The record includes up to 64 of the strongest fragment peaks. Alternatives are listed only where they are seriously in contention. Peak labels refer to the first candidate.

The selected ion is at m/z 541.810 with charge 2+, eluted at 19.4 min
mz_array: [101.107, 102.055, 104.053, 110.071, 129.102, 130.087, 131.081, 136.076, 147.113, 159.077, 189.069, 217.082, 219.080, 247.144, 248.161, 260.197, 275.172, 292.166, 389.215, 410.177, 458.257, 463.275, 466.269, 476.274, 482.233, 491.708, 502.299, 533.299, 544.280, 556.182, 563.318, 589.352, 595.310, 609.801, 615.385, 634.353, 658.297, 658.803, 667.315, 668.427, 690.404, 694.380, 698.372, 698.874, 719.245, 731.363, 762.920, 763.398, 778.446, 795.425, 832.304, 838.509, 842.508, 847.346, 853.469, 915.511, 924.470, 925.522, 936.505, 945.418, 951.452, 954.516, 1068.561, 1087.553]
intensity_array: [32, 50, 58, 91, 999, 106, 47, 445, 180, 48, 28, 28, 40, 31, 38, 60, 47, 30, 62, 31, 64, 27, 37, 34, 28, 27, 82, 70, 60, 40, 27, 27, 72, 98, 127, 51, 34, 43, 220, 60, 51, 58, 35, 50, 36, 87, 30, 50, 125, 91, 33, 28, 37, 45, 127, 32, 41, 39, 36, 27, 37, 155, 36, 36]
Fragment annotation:
147.113 y1 +K
260.197 y2 +L
476.274 y4 +SE
589.352 y5 +L
690.404 y6 +T
853.469 y7 +Y
954.516 y8 +T
694.380 b6
936.505 b8 +EL
129.102 y1-H2O
130.087 y1-NH3
458.257 y4-H2O
101.107 a1
533.299 precursor-NH3++
102.055 immonium E
136.076 immonium Y
Candidate: KTYTLSELK, 99%
Molecular formula: C49H83N11O16 | Matched intensity: 50% | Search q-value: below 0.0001 | Protein match: Sulfite oxidase (Celly_3002, F0RCT7) | Protein positions: 110-118 | Taxon: Cellulophaga lytica | Neutral mass: 1081.605 Da | Stretches of unproven order: none
Probably mixed in: YKDMGDHYLLNGAK [z=3] - y3 275.172, b2 292.166, y4 389.215, y5 502.299, y6 615.385, y7 778.446, b7 847.346, y8 915.511, y10 1087.553

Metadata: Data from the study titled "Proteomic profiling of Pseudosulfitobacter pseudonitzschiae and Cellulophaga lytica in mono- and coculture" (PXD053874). Species in the dataset: Cellulophaga lytica and Pseudosulfitobacter pseudonitzschiae. Experimental condition: material: cells from agar colonies; medium: RMAR agar (1.2% agar). The proteins had been digested by trypsin. Mass spectrometer Orbitrap Exploris 480, fragmentation HCD.